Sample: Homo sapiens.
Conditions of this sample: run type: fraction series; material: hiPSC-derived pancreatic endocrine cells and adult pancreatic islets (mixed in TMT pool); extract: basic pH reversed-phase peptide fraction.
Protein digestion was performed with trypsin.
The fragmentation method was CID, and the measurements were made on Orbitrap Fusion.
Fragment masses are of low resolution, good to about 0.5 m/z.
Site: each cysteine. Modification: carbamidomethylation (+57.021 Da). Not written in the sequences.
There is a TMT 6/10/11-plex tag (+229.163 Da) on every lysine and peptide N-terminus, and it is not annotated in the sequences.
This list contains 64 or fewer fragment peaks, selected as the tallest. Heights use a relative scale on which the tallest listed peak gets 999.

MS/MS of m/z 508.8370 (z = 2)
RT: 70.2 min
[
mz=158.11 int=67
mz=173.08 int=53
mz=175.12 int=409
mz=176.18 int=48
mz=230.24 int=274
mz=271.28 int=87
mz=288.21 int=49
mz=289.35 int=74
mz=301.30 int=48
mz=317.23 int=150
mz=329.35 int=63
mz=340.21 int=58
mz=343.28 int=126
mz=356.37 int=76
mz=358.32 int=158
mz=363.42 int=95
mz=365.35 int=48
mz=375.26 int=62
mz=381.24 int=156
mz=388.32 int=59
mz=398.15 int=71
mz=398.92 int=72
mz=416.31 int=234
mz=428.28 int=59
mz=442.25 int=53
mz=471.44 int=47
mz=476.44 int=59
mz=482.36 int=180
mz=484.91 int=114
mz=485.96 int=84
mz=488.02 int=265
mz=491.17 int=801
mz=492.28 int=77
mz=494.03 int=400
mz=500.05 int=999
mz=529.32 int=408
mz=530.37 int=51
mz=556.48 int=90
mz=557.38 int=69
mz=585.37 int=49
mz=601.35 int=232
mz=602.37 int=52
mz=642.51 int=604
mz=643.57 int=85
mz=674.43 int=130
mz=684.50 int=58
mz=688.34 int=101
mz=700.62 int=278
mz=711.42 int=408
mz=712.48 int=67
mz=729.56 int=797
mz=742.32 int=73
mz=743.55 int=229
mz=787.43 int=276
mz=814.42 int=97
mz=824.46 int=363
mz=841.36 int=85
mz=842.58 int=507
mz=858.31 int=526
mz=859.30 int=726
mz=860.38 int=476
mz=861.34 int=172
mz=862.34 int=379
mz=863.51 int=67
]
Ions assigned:
* 158.11 = y1-NH3
* 175.12 = y1
* 271.28 = y2-NH3
* 288.21 = y2
* 289.35 = a1
* 301.30 = y5^2
* 317.23 = b1
* 358.32 = y3-NH3
* 375.26 = y3
* 388.32 = a2
* 398.15 = b2-H2O
* 416.31 = b2
* 471.44 = y4-NH3
* 500.05 = parent-H2O^2
* 529.32 = b3
* 530.37 = b3 isotope
* 601.35 = y5
* 602.37 = y5 isotope
* 642.51 = b4
* 643.57 = b4 isotope
* 700.62 = y6
* 711.42 = b5-H2O
* 712.48 = b5-H2O isotope
* 729.56 = b5
* 842.58 = b6
Suggested sequence: SVLLSLR, probability 0.80 or SVILSLR, probability 0.20
These differ only by I and L, which have the same mass.
Measured neutral mass: 1015.659 Da